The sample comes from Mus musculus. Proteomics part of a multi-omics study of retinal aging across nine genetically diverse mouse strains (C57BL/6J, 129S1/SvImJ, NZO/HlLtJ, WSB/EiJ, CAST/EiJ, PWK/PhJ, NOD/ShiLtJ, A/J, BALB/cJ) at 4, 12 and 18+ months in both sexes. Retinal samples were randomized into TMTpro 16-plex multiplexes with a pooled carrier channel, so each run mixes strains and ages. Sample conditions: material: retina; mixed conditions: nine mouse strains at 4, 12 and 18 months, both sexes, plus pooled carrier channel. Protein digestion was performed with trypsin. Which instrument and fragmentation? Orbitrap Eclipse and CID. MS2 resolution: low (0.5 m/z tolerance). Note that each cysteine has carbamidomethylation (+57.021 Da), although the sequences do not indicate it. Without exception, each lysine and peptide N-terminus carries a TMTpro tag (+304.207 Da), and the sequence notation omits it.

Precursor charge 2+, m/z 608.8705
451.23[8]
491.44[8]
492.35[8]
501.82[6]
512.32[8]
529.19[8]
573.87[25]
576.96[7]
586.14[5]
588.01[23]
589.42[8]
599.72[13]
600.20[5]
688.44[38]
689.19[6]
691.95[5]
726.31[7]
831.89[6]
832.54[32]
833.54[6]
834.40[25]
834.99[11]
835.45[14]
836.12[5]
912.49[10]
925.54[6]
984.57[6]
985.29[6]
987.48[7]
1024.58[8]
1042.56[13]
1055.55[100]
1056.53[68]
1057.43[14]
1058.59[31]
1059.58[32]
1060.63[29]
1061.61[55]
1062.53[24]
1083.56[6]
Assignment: GLNVPASVR, toss-up
Observed mass: 1215.726 Da
Marked peaks: 512.32 = y_5-NH3; 529.19 = y_5; 589.42 = b_3; 599.72 = prec-H2O(2+); 688.44 = b_4; 925.54 = b_7-H2O; 1024.58 = b_8-H2O; 1042.56 = b_8